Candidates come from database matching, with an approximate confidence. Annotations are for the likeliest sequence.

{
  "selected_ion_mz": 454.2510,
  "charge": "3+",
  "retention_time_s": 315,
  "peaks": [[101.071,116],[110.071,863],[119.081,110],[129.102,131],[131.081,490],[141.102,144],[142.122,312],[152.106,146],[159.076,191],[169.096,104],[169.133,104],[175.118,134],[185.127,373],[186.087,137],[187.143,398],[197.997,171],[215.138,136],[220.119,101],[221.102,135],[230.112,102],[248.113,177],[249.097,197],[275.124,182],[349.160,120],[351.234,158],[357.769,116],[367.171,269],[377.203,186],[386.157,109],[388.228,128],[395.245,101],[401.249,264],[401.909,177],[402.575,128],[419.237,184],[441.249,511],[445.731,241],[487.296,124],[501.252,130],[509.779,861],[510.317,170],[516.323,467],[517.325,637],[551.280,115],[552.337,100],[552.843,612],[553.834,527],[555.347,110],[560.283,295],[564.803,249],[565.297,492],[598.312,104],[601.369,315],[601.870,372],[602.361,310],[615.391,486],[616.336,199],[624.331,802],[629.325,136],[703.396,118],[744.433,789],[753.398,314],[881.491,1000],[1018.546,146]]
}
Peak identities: 516.323 is y4, 615.391 is y5, 744.433 is y6, 881.491 is y7, 441.249 is y7^2+, 1018.546 is y8, 509.779 is y8^2+, 624.331 is y10^2+, 215.138 is b2, 129.102 is y1-H2O, 564.803 is y9-H2O^2+, 565.297 is y9-NH3^2+, 187.143 is a2, 230.112 is internal-TQ, 275.124 is internal-HH, 349.160 is internal-TQH-H2O, 367.171 is internal-TQH, 101.071 is imm Q, 110.071 is imm H
Putative peptide: LTQHHEVNVRK, probability 99%
Modified residues: none
Elemental formula: C58H97N21O17
Monoisotopic mass: 1359.7371 Da
Intensity explained: 46%
Cleavages seen: 7 of 10
Protein: Histone H1t (H1-6, P22492)
Measured neutral mass: 1359.731 Da
Order taken from the database: N8-K11

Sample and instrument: Source organism: Homo sapiens. Sample conditions: strain: HEK293; material: cells; extract: total proteome; method: SILAC labelling; fraction: 14. The peptides come from proteins digested with trypsin. Fragmentation: HCD.